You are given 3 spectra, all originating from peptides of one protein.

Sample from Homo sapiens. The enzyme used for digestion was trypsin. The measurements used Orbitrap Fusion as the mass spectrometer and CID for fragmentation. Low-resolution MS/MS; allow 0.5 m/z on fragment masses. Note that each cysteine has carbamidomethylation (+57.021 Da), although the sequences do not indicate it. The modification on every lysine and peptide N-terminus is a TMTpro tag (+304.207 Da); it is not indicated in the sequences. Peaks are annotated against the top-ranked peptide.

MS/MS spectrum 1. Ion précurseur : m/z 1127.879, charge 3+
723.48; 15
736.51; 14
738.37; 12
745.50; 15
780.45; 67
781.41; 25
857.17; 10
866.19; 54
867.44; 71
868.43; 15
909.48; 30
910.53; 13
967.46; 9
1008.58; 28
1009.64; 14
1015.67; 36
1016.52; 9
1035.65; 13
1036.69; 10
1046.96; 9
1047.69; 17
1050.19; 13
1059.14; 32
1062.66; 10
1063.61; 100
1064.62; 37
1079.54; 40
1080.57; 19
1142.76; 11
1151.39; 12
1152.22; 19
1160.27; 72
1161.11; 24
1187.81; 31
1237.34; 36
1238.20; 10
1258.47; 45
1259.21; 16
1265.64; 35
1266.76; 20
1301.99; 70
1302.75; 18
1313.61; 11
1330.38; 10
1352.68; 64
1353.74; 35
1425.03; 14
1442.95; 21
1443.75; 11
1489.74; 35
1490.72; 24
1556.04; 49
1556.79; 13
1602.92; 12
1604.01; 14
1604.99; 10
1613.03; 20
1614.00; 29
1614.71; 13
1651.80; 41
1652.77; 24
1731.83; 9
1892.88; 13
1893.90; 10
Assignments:
1063.61: b8
1160.27: y21^2+
867.44: b6
1301.99: b22^2+
780.45: y7
1352.68: y12
866.19: y16^2+
1556.04: b27^2+
1258.47: y23^2+
1651.80: b13
1079.54: y10
1064.62: b8 isotope
1237.34: b21^2+
1015.67: b17^2+
1489.74: y13
1353.74: y12 isotope
1265.64: y11
1059.14: b18^2+
1187.81: b20^2+
909.48: y8
1008.58: y9
781.41: y7 isotope
1490.72: y13 isotope
1652.77: b13 isotope
1442.95: b25^2+
1266.76: y11 isotope
1152.22: b19^2+
1080.57: y10 isotope
723.48: y6
745.50: y13^2+
868.43: b6 isotope
1425.03: y26^2+
1009.64: y9 isotope
1050.19: b18-H2O^2+
910.53: y8 isotope
1892.88: b16
1035.65: a8
738.37: b5
1602.92: y14
1313.61: y24-H2O^2+
1893.90: b16 isotope
857.17: y16-H2O^2+
1330.38: b23^2+
967.46: y18^2+
1046.96: y19^2+
Matches:
  SAAGFEPVPECSDGAIHSWAVEGPQPEPR - 99%

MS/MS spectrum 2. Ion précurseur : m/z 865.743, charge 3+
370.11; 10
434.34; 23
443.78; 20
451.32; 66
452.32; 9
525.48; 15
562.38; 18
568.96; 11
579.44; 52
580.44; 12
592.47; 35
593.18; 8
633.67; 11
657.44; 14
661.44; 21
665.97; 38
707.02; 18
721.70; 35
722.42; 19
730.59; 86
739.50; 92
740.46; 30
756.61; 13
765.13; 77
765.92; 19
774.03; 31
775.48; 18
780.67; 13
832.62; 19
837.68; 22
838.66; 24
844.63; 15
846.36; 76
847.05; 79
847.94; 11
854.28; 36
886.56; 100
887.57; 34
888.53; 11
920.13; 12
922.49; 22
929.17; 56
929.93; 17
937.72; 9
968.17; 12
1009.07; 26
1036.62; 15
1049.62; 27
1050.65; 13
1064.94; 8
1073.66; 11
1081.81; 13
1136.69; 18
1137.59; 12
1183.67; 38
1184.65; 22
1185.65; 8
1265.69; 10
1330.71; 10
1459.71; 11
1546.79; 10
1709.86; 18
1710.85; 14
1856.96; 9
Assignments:
886.56: y4
739.50: y3
730.59: b10^2+
765.13: b11-H2O^2+
846.36: b12-H2O^2+
451.32: y1
929.17: b13^2+
579.44: y2
1183.67: b8
665.97: b9^2+
592.47: b8^2+
887.57: y4 isotope
774.03: b11^2+
740.46: y3 isotope
1049.62: y5
1009.07: b14^2+
434.34: b1
1184.65: b8 isotope
837.68: y10^2+
922.49: b6
661.44: b4
443.78: y4^2+
722.42: y3-NH3
1136.69: y6
707.02: y8^2+
1709.86: b12
562.38: y2-NH3
775.48: b5
525.48: y5^2+
1036.62: b7
1710.85: b12 isotope
1050.65: y5 isotope
1081.81: y15^2+
780.67: y9^2+
580.44: y2 isotope
920.13: b13-H2O^2+
1137.59: y6 isotope
968.17: y12^2+
1459.71: b10
633.67: y7^2+
568.96: y6^2+
1546.79: b11
1330.71: b9
1265.69: y7
452.32: y1 isotope
1856.96: b13
Matches:
  EGGLNM[+15.9949]NFM[+15.9949]ESYFCQK - 99%

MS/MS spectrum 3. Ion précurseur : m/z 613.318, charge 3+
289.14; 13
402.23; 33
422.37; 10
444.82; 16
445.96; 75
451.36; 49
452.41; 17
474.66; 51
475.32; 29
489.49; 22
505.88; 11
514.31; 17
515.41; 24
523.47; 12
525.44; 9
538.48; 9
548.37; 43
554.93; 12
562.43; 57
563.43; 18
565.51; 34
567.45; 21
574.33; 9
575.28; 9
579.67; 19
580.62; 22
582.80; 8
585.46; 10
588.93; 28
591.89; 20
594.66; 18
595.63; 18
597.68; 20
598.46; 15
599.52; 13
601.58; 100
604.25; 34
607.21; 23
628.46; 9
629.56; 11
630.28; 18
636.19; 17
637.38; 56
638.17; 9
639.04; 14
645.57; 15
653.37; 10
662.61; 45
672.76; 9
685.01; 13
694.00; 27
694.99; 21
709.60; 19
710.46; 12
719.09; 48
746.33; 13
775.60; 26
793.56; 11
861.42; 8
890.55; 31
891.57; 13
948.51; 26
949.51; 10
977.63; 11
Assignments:
445.96: y7^2+
562.43: b2
474.66: b6^2+
719.09: b10^2+
662.61: b9^2+ or y5
402.23: y3
890.55: y7
588.93: b8^2+
948.51: b6
775.60: b11^2+
515.41: y4
489.49: y8^2+
563.43: b2 isotope
639.04: y11^2+
289.14: y2
891.57: y7 isotope
523.47: b7^2+
977.63: y8
793.56: y6
949.51: b6 isotope
861.42: b5
Matches:
  QEPSDSPMFIINR - 99%

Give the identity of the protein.
Desmoglein-1 (DSG1, Q02413).

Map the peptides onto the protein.
QEPSDSPMFIINR (201-213), SAAGFEPVPECSDGAIHSWAVEGPQPEPR (579-607), EGGLNMNFMESYFCQK (686-701).

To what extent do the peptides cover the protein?
58 of 1049 residues covered (6%).